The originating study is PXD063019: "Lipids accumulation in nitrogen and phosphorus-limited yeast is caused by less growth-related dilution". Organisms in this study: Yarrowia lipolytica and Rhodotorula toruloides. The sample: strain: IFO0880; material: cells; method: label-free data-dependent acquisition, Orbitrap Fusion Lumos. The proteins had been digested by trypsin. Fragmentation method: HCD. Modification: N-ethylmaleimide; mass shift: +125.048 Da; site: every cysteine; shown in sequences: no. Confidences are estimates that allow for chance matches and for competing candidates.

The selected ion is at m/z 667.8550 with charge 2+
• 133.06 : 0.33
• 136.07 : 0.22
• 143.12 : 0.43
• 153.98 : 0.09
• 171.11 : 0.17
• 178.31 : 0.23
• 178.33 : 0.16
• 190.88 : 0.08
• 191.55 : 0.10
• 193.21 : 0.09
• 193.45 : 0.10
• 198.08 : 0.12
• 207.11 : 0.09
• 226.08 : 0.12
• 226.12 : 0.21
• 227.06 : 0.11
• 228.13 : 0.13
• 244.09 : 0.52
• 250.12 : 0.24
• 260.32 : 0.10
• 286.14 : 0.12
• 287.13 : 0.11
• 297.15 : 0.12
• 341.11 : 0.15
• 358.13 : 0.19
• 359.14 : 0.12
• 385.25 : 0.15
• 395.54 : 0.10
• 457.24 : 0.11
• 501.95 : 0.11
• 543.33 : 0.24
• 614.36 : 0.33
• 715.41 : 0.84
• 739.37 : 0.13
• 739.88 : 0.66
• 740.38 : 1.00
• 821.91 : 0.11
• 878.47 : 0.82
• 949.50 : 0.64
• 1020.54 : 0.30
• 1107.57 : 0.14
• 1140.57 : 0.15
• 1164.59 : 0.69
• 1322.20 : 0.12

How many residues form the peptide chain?
Number of residues: 14.

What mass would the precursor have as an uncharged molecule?
From (m/z − 1.00728) × 2 we get 1333.695 Da.

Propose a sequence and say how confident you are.
AVGSAAYTASAPIR (high, 99%)

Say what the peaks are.
Y immonium at 136.07 | a2 at 143.12 | b2 at 171.11 | b3 at 228.13 | internal-GSAA at 287.13 | b4-18 at 297.15 | y3 at 385.25 | b6 at 457.24 | y5 at 543.33 | y6 at 614.36 | y7 at 715.41 | y8 at 878.47 | y9 at 949.50 | y10 at 1020.54 | y11 at 1107.57 | y12 at 1164.59

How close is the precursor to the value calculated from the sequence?
That is an error of -2.7 ppm, since the calculated m/z is 667.8568.

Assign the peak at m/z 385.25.
The signal at m/z 385.25 is annotated y3: the last 3 residues (PIR), charge 1+.